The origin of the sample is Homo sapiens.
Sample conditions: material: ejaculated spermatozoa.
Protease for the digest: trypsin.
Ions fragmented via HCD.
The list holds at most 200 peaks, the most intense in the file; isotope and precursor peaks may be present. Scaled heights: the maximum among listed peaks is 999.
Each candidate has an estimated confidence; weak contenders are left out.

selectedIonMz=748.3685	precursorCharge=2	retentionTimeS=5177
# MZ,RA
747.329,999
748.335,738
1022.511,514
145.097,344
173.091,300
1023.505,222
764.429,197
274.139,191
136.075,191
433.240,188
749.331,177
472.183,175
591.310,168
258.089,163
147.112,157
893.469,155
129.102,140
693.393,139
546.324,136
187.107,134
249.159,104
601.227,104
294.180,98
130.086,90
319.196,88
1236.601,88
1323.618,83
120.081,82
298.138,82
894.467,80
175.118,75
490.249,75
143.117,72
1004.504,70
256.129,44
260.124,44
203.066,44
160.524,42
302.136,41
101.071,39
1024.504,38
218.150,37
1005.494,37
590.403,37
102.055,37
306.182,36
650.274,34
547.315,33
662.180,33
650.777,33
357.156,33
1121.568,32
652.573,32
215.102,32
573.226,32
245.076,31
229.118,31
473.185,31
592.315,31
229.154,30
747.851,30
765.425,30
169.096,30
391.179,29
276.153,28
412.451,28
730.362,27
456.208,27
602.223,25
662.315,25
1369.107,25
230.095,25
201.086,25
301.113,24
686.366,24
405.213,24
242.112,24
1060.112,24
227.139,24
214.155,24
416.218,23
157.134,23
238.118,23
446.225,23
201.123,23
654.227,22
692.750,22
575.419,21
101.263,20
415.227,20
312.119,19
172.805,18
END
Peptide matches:
  TASN[Deamidated]VEEAFINTAK	very high, 99%
Calculated monoisotopic mass: 1494.7202 Da
Intensity explained: 42%
Bonds covered: 12 of 13
Protein: Ras-related protein Rab-2A (RAB2A, P61019)
Location: 152-165
Protein's organism: Homo sapiens
Stretches of unproven order: T1-A2
Matched peaks: 1022.511 -> y9; 145.097 -> a2; 173.091 -> b2; 764.429 -> y7; 433.240 -> y4; 147.112 -> y1; 893.469 -> y8; 129.102 -> y1-H2O; 693.393 -> y6; 546.324 -> y5; 187.107 -> int N[Deamidated]V-CO; 130.086 -> y1-NH3; 319.196 -> y3; 1236.601 -> y11; 1323.618 -> y12; 120.081 -> F immonium; 894.467 -> y8 isotope; 1004.504 -> y9-H2O; 260.124 -> b3; 203.066 -> int SN[Deamidated]; 302.136 -> int SN[Deamidated]V; 218.150 -> y2; 1005.494 -> y9-NH3; 102.055 -> E immonium; 1121.568 -> y10; 215.102 -> int N[Deamidated]V; 229.118 -> int VE; 473.185 -> int N[Deamidated]VEE; 456.208 -> b5-H2O; 662.315 -> y12++; 201.086 -> int EA; 242.112 -> b3-H2O; 416.218 -> y4-NH3; 201.123 -> y2-NH3; 415.227 -> y4-H2O